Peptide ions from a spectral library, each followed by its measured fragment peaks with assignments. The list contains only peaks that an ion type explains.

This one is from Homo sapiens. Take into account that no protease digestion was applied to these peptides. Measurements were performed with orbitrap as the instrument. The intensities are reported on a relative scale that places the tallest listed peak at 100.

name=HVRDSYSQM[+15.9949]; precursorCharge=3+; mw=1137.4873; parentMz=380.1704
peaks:
84.045 ... 92 [immonium Q-17]
88.040 ... 4 [immonium D]
101.071 ... 30 [immonium Q]
102.055 ... 19 [y1-64]
110.072 ... 100 [immonium H]
136.076 ... 41 [immonium Y]
166.054 ... 62 [y1]
209.140 ... 16 [a2]
237.135 ... 11 [b2]
254.636 ... 10 [b4^2]
277.085 ... 6 [y2-17]
298.152 ... 13 [b5^2]
370.677 ... 7 [b6-18^2]
423.199 ... 37 [b7^2]
478.715 ... 8 [b8-17^2]
508.266 ... 3 [b4]
577.281 ... 5 [b5-18]
578.267 ... 3 [b5-17]
595.291 ... 14 [b5]
758.358 ... 25 [b6]
827.380 ... 74 [b7-18]
845.389 ... 13 [b7]
Confidence in the match: 0.99

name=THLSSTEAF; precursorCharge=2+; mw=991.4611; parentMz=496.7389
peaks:
74.061 ... 11 [a1]
84.045 ... 30 [immonium E-18]
86.097 ... 90 [immonium L/I]
102.056 ... 27 [immonium E]
110.072 ... 29 [immonium H]
120.081 ... 89 [immonium F]
166.087 ... 100 [y1]
237.124 ... 21 [y2]
239.114 ... 27 [b2]
352.200 ... 20 [b3]
439.229 ... 8 [b4]
526.260 ... 12 [b5]
609.299 ... 11 [b6-18]
738.339 ... 8 [b7-18]
756.350 ... 21 [b7]
809.367 ... 4 [b8-18]
827.386 ... 7 [b8]
Confidence in the match: 0.99

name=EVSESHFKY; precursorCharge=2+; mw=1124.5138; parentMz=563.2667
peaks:
84.045 ... 25 [immonium E-18]
84.082 ... 100 [immonium K-17]
102.056 ... 25 [a1]
110.072 ... 42 [immonium H]
120.081 ... 32 [immonium F]
136.076 ... 49 [immonium Y]
159.114 ... 11 [VS-28 internal]
182.081 ... 16 [y1]
187.109 ... 5 [VS internal]
199.071 ... 4 [SE-18 internal]
201.124 ... 98 [a2]
211.108 ... 14 [b2-18]
217.083 ... 14 [SE internal]
225.099 ... 5 [SH internal]
229.120 ... 16 [b2]
276.172 ... 6 [FK internal]
285.137 ... 4 [HF internal]
298.141 ... 9 [b3-18]
310.178 ... 7 [y2]
372.165 ... 5 [SHF internal]
441.173 ... 8 [SESH internal]
457.247 ... 6 [y3]
594.299 ... 4 [y4]
681.331 ... 8 [y5]
897.412 ... 53 [y7]
Confidence in the match: 0.99

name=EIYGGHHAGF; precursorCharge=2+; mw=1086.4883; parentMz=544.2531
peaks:
84.045 ... 8 [immonium E-18]
86.097 ... 91 [immonium L/I]
101.072 ... 6 [AG-28 internal]
102.056 ... 10 [a1]
110.072 ... 18 [immonium H]
120.081 ... 27 [immonium F]
129.066 ... 11 [AG internal]
136.076 ... 97 [immonium Y]
166.087 ... 15 [y1]
209.104 ... 9 [HA internal]
215.139 ... 100 [a2]
223.108 ... 6 [y2]
225.123 ... 12 [b2-18]
243.135 ... 20 [b2]
294.145 ... 2 [y3]
389.168 ... 6 [GGHH internal]
431.205 ... 27 [y4]
625.290 ... 6 [y6]
682.308 ... 32 [y7]
845.368 ... 48 [y8]
Confidence in the match: 0.99